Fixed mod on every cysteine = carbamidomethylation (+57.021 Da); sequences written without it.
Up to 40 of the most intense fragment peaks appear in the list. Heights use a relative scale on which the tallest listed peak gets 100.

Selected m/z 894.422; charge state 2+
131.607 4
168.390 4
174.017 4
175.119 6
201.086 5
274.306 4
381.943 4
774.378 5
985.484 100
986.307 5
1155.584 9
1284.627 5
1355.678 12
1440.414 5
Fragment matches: 985.484 y8, 1355.678 y12, 1155.584 y10, 175.119 y1, 774.378 y6, 1284.627 y11, 201.086 internal AE
Top hit: EMATAEGLPNHYEAVR - 90%
Calculated monoisotopic mass: 1786.8308 Da | Matched intensity: 82% | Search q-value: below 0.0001 | Protein match: Histidinol dehydrogenase (hisD, A0A060HU31) | Position in protein: 416-431 | Taxon: Nitrososphaera viennensis | Residues whose order the peaks leave open: E1-T4, G7-L8, P9-N10, H11-V15

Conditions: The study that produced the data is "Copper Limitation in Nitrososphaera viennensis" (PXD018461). Sample: Nitrososphaera viennensis EN76. Sample details: strain: EN76; material: cells; treatment: copper limitation (TETA chelator); time: 13 days; extract: TRIzol protein extract. Peptides were produced with trypsin as the protease. The mass spectrometer was Q Exactive Plus. Processing: isotope clusters collapsed and converted to charge 1; other peaks left as measured.